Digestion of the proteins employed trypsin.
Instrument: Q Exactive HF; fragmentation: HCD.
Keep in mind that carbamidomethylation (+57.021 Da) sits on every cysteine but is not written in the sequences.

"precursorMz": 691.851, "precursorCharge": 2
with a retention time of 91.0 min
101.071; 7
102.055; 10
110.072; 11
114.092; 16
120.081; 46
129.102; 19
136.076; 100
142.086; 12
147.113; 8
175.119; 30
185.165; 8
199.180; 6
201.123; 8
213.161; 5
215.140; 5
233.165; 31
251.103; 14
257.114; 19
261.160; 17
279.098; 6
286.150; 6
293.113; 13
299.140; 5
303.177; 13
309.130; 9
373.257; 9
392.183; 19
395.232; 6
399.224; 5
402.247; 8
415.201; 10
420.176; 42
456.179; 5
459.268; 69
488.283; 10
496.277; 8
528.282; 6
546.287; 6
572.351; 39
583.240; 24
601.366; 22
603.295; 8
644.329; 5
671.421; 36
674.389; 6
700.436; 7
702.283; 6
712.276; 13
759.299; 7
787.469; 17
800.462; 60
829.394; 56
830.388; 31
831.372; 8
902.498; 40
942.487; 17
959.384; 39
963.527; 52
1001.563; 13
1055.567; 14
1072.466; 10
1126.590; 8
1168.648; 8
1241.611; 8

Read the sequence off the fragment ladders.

The precursor appears at m/z 691.851 with charge 2+; its neutral mass is 1381.687 Da.

The y series is read from the C-terminus and starts from water plus a proton (19.018):
y1 175.119: +156.101 = R
y2 303.177: +128.058 = Q
y3 402.247: +99.070 = V
y4 459.268: +57.021 = G
y5 572.351: +113.083 = L/I
y6 671.421: +99.070 = V
y7 800.462: +129.041 = E
y8 963.527: +163.065 = Y
y9 1126.590: +163.063 = Y
y10 1241.611: +115.021 = D
How far from the last y ion to MH+? 141.08 = V with the terminal +42.01

From a start of one proton (1.007), the b ions read from the N-terminal end:
b1 142.086: +141.079 = V with the terminal +42.01
b2 257.114: +115.028 = D
b3 420.176: +163.062 = Y
b4 583.240: +163.064 = Y
b5 712.276: +129.036 = E

We match the spectrum to [Acetyl]-VDYYEVLGVQR, calculated mass 1381.688 Da. Caveat: nothing in these steps tells L from I.

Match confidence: 99%
Ion assignments:
mz,ion
101.071,imm. Q
102.055,imm. E
114.092,a1
136.076,imm. Y
142.086,b1
175.119,y1
185.165,internal-VL-CO
213.161,internal-VL
251.103,internal-DY-CO
257.114,b2
279.098,internal-DY
286.150,y2-NH3
293.113,internal-YE
303.177,y2
392.183,a3
399.224,internal-EVLG
402.247,y3
420.176,b3
456.179,internal-YYE
459.268,y4
572.351,y5
583.240,b4
671.421,y6
712.276,b5
800.462,y7
963.527,y8
1126.590,y9
1241.611,y10